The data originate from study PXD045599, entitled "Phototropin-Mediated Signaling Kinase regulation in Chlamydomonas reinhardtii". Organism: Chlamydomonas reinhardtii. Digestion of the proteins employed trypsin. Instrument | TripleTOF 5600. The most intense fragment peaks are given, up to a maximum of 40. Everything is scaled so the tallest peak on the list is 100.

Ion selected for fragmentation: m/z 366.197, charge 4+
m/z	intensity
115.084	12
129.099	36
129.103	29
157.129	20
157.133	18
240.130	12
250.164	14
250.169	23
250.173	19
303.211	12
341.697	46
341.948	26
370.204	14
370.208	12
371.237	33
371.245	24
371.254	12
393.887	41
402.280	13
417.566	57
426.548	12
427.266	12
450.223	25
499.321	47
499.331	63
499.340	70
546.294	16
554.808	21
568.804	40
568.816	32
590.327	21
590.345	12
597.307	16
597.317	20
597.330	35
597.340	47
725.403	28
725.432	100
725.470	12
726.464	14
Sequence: no peptide assigned
Measured neutral mass: 1460.759 Da